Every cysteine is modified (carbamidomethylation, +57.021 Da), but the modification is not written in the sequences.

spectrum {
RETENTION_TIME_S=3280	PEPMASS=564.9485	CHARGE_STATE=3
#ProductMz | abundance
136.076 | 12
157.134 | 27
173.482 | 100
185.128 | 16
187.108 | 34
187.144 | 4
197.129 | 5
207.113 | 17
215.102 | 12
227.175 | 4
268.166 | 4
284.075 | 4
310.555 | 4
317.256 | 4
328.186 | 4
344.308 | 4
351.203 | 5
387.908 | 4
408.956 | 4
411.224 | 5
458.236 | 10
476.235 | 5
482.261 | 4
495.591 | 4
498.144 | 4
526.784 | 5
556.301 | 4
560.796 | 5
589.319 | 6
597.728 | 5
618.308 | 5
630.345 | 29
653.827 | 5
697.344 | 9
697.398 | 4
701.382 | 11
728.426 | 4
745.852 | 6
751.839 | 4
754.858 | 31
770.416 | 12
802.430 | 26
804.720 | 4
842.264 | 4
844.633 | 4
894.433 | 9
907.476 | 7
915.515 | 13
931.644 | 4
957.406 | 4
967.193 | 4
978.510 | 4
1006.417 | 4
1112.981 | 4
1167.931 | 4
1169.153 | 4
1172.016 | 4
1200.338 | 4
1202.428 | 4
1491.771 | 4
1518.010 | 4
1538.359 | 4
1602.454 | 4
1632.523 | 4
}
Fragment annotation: y(4) (458.24), y(8) (770.42), y(9) (907.48), y(10) (978.51), y(12)^2 (560.80), y(14)^2 (653.83), y(15)^2 (697.34), y(16)^2 (754.86), b(2) (185.13), b(14)^2 (618.31), y(16)-H2O^2 (745.85), a(2) (157.13)
Best match: ALDSADAAAHGLAAPGER - highly likely, 90%
Formula: C70H113N23O26
Precursor error: +0.6 ppm
Backbone bonds with an ion: 8 of 17
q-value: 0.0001
Species: Chlamydomonas reinhardtii
Neutral mass: 1691.824 Da
Order not fixed by the main ion series: A1-L2, A5-D6, G11-A14, P15-R18
Likely interfering peptide: DVLTAPGTEVK/2 at m/z 565.31, with b(2) (215.10), b(3) (328.19), y(6) (630.35), y(7) (701.38), y(8) (802.43), y(9) (915.52)

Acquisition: Organism(s): Chlamydomonas reinhardtii. Protein digestion was performed with trypsin. The instrument in this experiment was Orbitrap Fusion; ions were fragmented by HCD.